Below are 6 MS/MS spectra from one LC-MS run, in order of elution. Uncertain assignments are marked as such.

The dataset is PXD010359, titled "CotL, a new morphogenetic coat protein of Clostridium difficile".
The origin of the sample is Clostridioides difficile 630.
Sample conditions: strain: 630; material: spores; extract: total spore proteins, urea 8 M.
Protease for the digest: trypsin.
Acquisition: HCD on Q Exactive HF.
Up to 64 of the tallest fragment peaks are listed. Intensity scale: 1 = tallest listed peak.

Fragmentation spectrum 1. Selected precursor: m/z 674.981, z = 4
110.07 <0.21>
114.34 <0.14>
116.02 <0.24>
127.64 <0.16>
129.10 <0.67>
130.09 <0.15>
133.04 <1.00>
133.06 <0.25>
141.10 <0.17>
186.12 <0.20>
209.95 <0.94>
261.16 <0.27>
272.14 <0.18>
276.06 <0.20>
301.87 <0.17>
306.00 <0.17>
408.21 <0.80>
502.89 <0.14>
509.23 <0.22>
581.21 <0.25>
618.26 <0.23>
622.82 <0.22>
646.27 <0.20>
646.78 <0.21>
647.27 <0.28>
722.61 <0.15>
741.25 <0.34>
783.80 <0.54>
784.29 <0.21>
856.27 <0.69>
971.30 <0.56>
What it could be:
- (+57.02)-KHYKEC(+57.02)NC(+57.02)NC(+57.02)DC(+57.02)DDC(+57.02)C(+57.02)C(+57.02)NK: 0.25
- KH(+57.02)YKEC(+57.02)NC(+57.02)NC(+57.02)DC(+57.02)DDC(+57.02)C(+57.02)C(+57.02)NK: 0.05
- K(+57.02)HYKEC(+57.02)NC(+57.02)NC(+57.02)DC(+57.02)DDC(+57.02)C(+57.02)C(+57.02)NK: 0.05
Observed mass: 2695.895 Da
Explained peaks for the leading candidate:
261.16 → y2 +NK
581.21 → y4 +C(+57.02)C(+57.02)
741.25 → y5 +C(+57.02)
856.27 → y6 +D
971.30 → y7 +D
186.12 → b1 +(+57.02)-K
509.23 → b7++
646.27 → b9++ +C(+57.02)N
783.80 → b11++ +C(+57.02)D
129.10 → y1-H2O
130.09 → y1-NH3
110.07 → imm. H
133.04 → imm. C(cam)
646.78 → b9++ isotope

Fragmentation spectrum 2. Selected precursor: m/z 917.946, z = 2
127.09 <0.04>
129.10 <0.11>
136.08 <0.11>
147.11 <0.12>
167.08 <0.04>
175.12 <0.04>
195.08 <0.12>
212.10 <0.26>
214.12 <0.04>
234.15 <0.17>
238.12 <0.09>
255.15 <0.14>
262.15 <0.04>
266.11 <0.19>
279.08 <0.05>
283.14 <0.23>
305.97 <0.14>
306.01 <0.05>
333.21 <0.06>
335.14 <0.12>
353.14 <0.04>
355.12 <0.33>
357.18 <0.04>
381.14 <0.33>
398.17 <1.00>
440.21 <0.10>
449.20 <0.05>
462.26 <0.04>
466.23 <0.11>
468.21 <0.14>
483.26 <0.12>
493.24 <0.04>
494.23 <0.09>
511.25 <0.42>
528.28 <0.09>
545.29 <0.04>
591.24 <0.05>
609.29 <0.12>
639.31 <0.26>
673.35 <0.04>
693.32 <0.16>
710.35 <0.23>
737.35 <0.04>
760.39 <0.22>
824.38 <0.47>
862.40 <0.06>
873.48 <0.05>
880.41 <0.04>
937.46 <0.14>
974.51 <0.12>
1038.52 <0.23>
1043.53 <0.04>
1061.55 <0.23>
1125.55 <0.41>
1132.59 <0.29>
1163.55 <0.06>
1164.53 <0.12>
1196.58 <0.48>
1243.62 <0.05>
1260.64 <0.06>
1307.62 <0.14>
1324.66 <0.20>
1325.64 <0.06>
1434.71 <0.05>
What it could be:
- (+26.02)-QGADLQASTISQM(+15.99)EVSK: 0.85
Observed mass: 1833.877 Da
Explained peaks:
147.11 → y1 +K
234.15 → y2 +S
333.21 → y3 +V
462.26 → y4 +E
609.29 → y5 +M(+15.99)
737.35 → y6 +Q
824.38 → y7 +S
937.46 → y8 +I
1125.55 → y10 +ST
1196.58 → y11 +A
212.10 → b2 +(+26.02)-QG
283.14 → b3 +A
398.17 → b4 +D
511.25 → b5 +L
639.31 → b6 +Q
710.35 → b7 +A
129.10 → y1-H2O
545.29 → y5-CH4SO
673.35 → y6-CH4SO
760.39 → y7-CH4SO
974.51 → y9-CH4SO
1061.55 → y10-CH4SO
1132.59 → y11-CH4SO
1260.64 → y12-CH4SO
1307.62 → y12-NH3
195.08 → b2-NH3
266.11 → b3-NH3
381.14 → b4-NH3
493.24 → b5-H2O
494.23 → b5-NH3
693.32 → b7-NH3
880.41 → b9-H2O
127.09 → a1
255.15 → a3
483.26 → a5
357.18 → internal DLQ

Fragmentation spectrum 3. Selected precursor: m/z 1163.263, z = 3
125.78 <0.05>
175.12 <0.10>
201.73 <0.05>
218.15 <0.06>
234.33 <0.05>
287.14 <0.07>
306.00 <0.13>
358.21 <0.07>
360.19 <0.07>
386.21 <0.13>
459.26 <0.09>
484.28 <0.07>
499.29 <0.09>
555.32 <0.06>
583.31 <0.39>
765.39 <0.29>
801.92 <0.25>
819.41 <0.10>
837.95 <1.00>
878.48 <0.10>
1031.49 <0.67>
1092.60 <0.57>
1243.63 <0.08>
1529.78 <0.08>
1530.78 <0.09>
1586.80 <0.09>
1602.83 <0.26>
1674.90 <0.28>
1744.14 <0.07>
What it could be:
- NITVAIMGC(+57.02)AVN(+0.98)GPGEAREADIGIAGGKGEGLLFK with an M+1 precursor: 0.30
- EGKDVSIIAC(+57.02)GIM(+15.99)VNEALLAQEKLQEEGISAR: 0.20
- NITVAIMGC(+57.02)AVNGPGEAREADIGIAGGKGEGLLFK with an M+2 precursor: 0.10
Observed mass: 3486.767 Da (M+1 peak)
Explained peaks for the leading candidate:
1674.90 → y17
837.95 → y17++
499.29 → b5
1031.49 → b10

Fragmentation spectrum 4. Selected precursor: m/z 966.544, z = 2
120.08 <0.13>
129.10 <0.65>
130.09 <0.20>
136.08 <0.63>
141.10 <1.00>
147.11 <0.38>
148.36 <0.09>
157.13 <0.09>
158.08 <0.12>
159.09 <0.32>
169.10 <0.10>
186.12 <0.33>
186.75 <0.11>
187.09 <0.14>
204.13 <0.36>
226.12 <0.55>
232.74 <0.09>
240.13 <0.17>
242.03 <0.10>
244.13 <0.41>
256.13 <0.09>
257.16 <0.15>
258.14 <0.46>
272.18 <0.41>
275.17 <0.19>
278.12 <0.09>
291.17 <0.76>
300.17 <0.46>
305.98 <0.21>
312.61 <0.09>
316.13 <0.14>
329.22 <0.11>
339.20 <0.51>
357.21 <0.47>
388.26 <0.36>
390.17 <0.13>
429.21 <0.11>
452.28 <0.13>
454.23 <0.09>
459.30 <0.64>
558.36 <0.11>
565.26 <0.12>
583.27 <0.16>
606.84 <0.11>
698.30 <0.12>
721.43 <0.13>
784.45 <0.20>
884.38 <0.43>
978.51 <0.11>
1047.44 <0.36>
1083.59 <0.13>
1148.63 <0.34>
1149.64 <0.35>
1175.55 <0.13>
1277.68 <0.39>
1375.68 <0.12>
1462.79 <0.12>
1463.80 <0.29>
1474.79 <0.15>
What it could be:
- AATLLK(+57.02)EGLEQYVALQK: 0.75
Observed mass: 1931.073 Da
Explained peaks:
147.11 → y1 +K
275.17 → y2 +Q
388.26 → y3 +L
459.30 → y4 +A
558.36 → y5 +V
721.43 → y6 +Y
978.51 → y8 +EQ
1148.63 → y10 +GL
1277.68 → y11 +E
1462.79 → y12 +K(+57.02)
244.13 → b3 +AAT
357.21 → b4 +L
784.45 → b7 +LK(+57.02)E
1083.59 → b10 +GLE
129.10 → y1-H2O
130.09 → y1-NH3
257.16 → y2-H2O
258.14 → y2-NH3
226.12 → b3-H2O
339.20 → b4-H2O
452.28 → b5-H2O
329.22 → a4
136.08 → imm. Y
1149.64 → y10 isotope

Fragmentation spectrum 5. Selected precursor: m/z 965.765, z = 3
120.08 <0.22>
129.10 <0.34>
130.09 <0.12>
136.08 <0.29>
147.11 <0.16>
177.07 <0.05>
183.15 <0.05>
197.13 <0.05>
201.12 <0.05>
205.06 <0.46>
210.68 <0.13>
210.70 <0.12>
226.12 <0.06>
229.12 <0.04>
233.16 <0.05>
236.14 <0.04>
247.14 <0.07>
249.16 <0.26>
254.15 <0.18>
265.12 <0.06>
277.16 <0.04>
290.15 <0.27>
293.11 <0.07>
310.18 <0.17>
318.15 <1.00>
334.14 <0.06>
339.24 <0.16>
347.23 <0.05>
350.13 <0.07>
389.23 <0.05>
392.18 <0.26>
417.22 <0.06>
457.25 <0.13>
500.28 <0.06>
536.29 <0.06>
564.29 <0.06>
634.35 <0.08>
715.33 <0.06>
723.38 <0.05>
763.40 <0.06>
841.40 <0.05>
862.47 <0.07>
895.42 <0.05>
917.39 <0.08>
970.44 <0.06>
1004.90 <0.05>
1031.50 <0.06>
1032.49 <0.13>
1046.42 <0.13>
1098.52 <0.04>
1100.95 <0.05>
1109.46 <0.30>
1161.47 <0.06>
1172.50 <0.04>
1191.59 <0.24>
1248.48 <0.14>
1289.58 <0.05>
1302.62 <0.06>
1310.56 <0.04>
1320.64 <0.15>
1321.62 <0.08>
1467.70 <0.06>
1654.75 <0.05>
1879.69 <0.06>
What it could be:
- M(+15.99)GIVFIPLKEEEDESDESDEEFYK with an M+1 precursor: 0.99
Observed mass: 2894.273 Da (M+1 peak)
Explained peaks:
147.11 → y1 +K
310.18 → y2 +Y
457.25 → y3 +F
715.33 → y5 +EE
917.39 → y7 +SD
1161.47 → y9 +DE
1879.69 → y15
1109.46 → y18++ +PLK
205.06 → b2 +M(+15.99)G
318.15 → b3 +I
417.22 → b4 +V
564.29 → b5 +F
129.10 → y1-H2O
130.09 → y1-NH3
1100.95 → y18-NH3++
254.15 → b3-CH4SO
500.28 → b5-CH4SO
177.07 → a2
290.15 → a3
536.29 → a5
247.14 → internal VF
339.24 → internal PLK
120.08 → imm. F
136.08 → imm. Y

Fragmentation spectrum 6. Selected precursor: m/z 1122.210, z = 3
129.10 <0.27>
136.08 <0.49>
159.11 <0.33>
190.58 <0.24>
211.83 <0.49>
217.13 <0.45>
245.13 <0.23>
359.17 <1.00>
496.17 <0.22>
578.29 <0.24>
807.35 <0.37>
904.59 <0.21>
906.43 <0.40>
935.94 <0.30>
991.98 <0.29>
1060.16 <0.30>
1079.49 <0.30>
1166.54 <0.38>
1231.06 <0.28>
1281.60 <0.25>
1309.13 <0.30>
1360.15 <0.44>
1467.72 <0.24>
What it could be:
- SVPFNTTGVESYVIGGTSSMSDKLVNDTNSTR with an M+1 precursor: 0.60
Observed mass: 3363.608 Da (M+1 peak)
Explained peaks:
578.29 → y5
807.35 → y7 +ND
906.43 → y8 +V
991.98 → y19++
1166.54 → y22++ +SYV
1231.06 → y23++ +E
1309.13 → y25++ +GV
159.11 → a2
359.17 → internal PFN
136.08 → imm. Y